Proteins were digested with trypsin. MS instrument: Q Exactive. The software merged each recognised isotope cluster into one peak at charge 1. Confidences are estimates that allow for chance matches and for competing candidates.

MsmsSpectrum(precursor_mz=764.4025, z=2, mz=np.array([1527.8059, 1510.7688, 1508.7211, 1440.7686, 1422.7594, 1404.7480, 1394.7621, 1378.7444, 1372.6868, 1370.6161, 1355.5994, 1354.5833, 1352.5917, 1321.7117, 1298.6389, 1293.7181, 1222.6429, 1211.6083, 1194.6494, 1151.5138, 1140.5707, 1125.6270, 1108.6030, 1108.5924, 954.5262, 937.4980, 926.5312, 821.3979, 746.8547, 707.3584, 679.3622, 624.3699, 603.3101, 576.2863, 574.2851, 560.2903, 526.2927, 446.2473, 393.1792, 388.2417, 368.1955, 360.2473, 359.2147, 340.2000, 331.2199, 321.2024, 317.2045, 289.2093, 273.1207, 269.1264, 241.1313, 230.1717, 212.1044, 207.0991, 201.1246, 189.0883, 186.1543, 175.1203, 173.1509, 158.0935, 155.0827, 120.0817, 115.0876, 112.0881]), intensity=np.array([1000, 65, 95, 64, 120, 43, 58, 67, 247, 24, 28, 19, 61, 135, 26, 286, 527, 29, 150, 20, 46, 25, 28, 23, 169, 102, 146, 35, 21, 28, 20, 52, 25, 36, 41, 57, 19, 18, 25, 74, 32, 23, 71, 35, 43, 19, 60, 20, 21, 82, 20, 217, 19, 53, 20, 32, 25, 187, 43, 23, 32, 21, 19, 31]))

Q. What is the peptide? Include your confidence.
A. (+229.16)-SAPRPSEPGNVTS
Est. probability: 99%

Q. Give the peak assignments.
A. immonium R-17 112.0881, y(2)-18 189.0883, y(2) 207.0991, whole tag 230.1717, internal PGN 269.1264, a(1) 289.2093, b(1) 317.2045, a(2) 360.2473, internal PGNV 368.1955, b(2) 388.2417, b(8)^2 526.2927, y(6) 574.2851, b(10)-17^2 603.3101, b(4)-17 624.3699, a(7) 926.5312, b(7)-17 937.4980, b(7) 954.5262, b(9) 1108.5924, y(11) 1140.5707, a(10) 1194.6494, y(12) 1211.6083, b(10) 1222.6429, a(11) 1293.7181, b(11) 1321.7117, a(12) 1394.7621, b(12)-18 1404.7480, b(12) 1422.7594, precursor 1527.8059

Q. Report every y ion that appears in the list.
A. y2, y6, y11 and y12.

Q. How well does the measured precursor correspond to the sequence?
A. The calculated m/z comes out at 764.4019, for an error of +0.8 ppm.